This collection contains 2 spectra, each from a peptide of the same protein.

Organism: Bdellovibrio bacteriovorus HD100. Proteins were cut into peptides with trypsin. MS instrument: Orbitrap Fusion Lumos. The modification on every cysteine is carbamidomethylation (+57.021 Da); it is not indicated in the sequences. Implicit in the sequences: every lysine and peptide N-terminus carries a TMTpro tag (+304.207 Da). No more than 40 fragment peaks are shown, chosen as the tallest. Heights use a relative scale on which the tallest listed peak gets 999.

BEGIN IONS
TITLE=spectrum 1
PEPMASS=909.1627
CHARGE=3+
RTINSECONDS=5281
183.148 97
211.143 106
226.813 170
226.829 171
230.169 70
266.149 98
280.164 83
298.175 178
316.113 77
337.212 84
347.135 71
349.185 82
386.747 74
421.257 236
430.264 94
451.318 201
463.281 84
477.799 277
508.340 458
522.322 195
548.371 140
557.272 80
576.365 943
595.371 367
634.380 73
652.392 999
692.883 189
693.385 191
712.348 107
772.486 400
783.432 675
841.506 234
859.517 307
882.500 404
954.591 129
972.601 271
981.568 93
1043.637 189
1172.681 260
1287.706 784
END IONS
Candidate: TGLPVSIAEDPLSCVVMGSGK (prob. 99%)
Annotation: 183.148 is internal LP-CO, 211.143 is internal LP, 280.164 is internal PLS-H2O, 298.175 is internal PLS, 316.113 is internal AED, 347.135 is internal SCV, 451.318 is y1, 463.281 is b2, 508.340 is y2, 548.371 is a3, 557.272 is internal PLSCV, 576.365 is b3, 595.371 is y3, 634.380 is y4-H2O, 652.392 is y4, 772.486 is b5, 783.432 is y5, 841.506 is b6-H2O, 859.517 is b6, 882.500 is y6, 954.591 is b7-H2O, 972.601 is b7, 981.568 is y7, 1043.637 is b8, 1172.681 is b9, 1287.706 is b10

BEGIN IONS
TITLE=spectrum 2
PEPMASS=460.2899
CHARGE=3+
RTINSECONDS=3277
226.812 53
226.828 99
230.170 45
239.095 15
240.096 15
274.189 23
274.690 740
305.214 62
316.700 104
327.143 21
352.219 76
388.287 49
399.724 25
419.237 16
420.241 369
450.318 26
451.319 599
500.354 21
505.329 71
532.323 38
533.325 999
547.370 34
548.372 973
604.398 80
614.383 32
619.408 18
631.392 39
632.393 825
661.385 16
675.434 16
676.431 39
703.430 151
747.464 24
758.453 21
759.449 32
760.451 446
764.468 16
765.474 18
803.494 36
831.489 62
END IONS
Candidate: DLVAGAPK (prob. 99%)
Annotation: 274.690 is y2++, 305.214 is whole tag, 420.241 is b1, 451.319 is y1, 505.329 is a2, 533.325 is b2, 548.372 is y2, 604.398 is a3, 614.383 is b3-H2O, 619.408 is y3, 632.393 is b3, 675.434 is a4, 676.431 is y4, 703.430 is b4, 747.464 is y5, 760.451 is b5, 803.494 is a6, 831.489 is b6

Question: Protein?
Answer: Cell shape-determining protein MreB (mreB, Q6MR84).

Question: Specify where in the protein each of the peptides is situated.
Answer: DLVAGAPK (258-265), TGLPVSIAEDPLSCVVMGSGK (329-349).

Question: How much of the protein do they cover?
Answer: 29/363 residues (8%).